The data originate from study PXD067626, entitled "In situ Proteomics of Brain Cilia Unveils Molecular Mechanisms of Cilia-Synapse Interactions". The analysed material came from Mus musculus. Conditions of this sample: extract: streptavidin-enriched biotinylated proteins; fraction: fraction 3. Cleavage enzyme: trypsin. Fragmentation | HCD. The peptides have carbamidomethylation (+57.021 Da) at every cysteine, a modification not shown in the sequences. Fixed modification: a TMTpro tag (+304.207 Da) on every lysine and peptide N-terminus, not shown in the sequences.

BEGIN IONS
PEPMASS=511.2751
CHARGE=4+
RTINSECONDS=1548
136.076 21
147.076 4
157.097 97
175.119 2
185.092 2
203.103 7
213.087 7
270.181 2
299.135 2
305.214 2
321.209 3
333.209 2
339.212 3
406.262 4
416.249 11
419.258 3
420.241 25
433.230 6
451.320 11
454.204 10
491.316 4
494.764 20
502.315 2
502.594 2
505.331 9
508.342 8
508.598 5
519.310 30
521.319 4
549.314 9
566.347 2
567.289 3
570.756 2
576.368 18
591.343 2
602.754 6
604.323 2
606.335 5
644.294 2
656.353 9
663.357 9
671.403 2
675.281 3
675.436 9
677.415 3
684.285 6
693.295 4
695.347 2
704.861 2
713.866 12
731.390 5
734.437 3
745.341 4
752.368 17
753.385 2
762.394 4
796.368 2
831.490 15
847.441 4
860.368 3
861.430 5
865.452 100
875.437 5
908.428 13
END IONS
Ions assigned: 305.214 cleaved tag, 339.212 y3++, 416.249 y5++, 420.241 b1+, 451.320 y1+, 491.316 a2+, 508.598 y11+++, 519.310 b2+, 604.323 y8-NH3++, 656.353 y9++, 677.415 y3+, 693.295 internal PDSQQH, 704.861 y10-H2O++, 713.866 y10++, 731.390 b4+, 734.437 y4+, 753.385 y11-H2O++, 762.394 y11++, 831.490 y5+
Candidate peptides:
1. DVPDSQQHPGPEK (confidence 99%)
Mods: only the fixed ones
Chemical formula: C76[13C]14H142N20[15N]4O29
Precursor mass error: -0.6 ppm
Matched intensity: 25%
From protein: Bromodomain-containing protein 4 (Brd4, Q9ESU6)
Neutral mass: 2041.071 Da
Order not shown by the fragments: S5-H8, P11-E12